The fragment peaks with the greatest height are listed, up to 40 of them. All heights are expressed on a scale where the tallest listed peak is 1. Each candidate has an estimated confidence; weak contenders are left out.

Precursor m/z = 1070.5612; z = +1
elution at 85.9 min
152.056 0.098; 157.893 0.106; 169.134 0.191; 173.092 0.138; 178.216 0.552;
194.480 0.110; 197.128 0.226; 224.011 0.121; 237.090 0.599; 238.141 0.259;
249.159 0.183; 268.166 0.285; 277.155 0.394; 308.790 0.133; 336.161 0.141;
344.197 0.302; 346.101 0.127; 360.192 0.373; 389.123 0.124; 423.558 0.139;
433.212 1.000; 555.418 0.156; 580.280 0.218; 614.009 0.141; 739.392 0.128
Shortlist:
1. IYLTFPVAM[+15.9949] (98%)
PTMs: oxidation on M9; Molecular formula: C52H79N9O13S; Theoretical neutral mass: 1069.5518 Da; Matched intensity: 59%; Bond coverage: 5 of 8; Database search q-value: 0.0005; Protein: Protein PET100 homolog, mitochondrial (PET100, P0DJ07); Residues: 12-20; Protein's organism: Homo sapiens; Neutral mass: 1069.554 Da
Peaks accounted for:
| m/z | ion |
|---|---|
| 433.212 | y4 |
| 237.090 | y2 |
| 277.155 | b2 |
| 344.197 | internal-FPV |
| 268.166 | internal-PVA |
| 197.128 | internal-PV |
| 580.280 | y5 |
| 169.134 | internal-PV-CO |
| 249.159 | a2 |
| 336.161 | y3 |
| 173.092 | y2-CH4SO |

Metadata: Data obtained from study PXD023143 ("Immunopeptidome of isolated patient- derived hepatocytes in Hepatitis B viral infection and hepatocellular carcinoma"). Sample origin: Homo sapiens. Experimental condition: extract: HLA-I bound peptides (immunoprecipitation). Protease digestion: not performed. For these measurements the instrument was Orbitrap Fusion Lumos and fragmentation was done by HCD.